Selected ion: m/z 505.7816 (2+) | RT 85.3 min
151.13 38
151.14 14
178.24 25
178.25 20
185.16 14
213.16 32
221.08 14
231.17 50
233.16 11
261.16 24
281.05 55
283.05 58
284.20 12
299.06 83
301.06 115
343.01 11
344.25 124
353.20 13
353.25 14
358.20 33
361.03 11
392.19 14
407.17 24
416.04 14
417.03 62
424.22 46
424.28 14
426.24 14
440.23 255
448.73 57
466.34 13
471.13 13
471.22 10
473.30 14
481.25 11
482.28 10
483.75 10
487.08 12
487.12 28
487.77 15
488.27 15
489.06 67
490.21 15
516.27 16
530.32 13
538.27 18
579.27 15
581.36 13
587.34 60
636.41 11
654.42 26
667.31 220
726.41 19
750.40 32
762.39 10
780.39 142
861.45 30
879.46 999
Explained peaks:
y2 +VL	231.17
y3 +L	344.25
y4 +E	473.30
y5 +G	530.32
y6 +G	587.34
y7 +Y	750.40
b2 +FL	261.16
b3 +Y	424.22
b4 +G	481.25
b5 +G	538.27
b6 +E	667.31
b7 +L	780.39
b8 +V	879.46
y2-H2O	213.16
b7-H2O	762.39
b8-H2O	861.45
a2	233.16
Match: FLYGGELVL
Est. probability: 99%
Chemical formula: C50H75N9O13 | Error: +0.2 ppm | Source protein: Kelch-like protein 36 (KLHL36, Q8N4N3) | Protein positions: 103-111 | Species: Homo sapiens | Precursor neutral mass: 1009.549 Da | Order not fixed by the main ion series: F1-L2

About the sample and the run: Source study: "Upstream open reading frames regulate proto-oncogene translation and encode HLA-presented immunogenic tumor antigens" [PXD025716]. This one is from Homo sapiens. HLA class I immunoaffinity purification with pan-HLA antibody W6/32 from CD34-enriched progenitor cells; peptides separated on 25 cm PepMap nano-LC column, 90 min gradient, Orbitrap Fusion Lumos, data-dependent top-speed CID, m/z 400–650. Proteolytic digestion was not part of the sample preparation. Fragmentation used: CID.